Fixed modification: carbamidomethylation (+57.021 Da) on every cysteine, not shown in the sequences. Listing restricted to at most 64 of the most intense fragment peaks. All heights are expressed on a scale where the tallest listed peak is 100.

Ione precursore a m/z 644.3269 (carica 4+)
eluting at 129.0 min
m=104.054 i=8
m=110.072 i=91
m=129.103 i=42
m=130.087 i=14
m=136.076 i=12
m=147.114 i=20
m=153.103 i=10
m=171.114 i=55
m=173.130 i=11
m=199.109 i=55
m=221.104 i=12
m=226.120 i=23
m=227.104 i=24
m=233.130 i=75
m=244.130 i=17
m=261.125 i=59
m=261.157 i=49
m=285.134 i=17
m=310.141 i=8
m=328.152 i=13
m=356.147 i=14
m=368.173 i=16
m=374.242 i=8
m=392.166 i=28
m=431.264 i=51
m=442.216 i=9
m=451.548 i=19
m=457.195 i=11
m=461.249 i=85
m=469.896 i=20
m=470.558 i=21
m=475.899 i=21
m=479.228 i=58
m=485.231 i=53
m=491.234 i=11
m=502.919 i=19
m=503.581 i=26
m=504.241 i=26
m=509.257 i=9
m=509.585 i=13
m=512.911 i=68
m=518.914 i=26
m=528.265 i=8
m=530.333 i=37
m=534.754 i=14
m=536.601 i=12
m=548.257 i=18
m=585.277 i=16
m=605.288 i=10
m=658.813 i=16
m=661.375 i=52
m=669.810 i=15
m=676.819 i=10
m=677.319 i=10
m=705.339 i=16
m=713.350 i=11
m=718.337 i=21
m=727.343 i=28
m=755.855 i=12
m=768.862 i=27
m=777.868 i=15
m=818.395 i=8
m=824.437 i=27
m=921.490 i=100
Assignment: TPEELQAERN(+0.98)FHTVPYMVGINK - toss-up; else TPEELQ(+0.98)AERNFHTVPYMVGINK - toss-up
The peaks do not settle the modification site.
Protein's organism: Homo sapiens
Fragment ions, assuming the first: y8+ at 921.49; imm(H) at 110.07; y8++ at 461.25; internal-PY-CO at 233.13; internal-PY at 261.13; b2+ at 199.11; a2+ at 171.11; b12+++ at 485.23; y6+ at 661.38; y4+ at 431.26; y2+ at 261.16; y1-H2O+ at 129.10; y5+ at 530.33; internal-PYM at 392.17; b12++ at 727.34; b13-H2O++ at 768.86; y7+ at 824.44; b13+++ at 518.91; internal-PE at 227.10; b12-H2O++ at 718.34; y1+ at 147.11; internal-PYMVG at 548.26; y2-NH3+ at 244.13; internal-FH at 285.13; b11++ at 658.81; b10++ at 585.28; b13++ at 777.87; internal-PEE at 356.15; y1-NH3+ at 130.09; b3+ at 328.15; imm(Y) at 136.08; b4+ at 457.20; internal-VPYM at 491.23; b14-H2O++ at 818.40; b3-H2O+ at 310.14; y3+ at 374.24; imm(M) at 104.05

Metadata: Source species: Homo sapiens. Sample details: method: Q Exactive, LC-MS/MS. Digestion protease: trypsin. MS/MS fragmentation: HCD.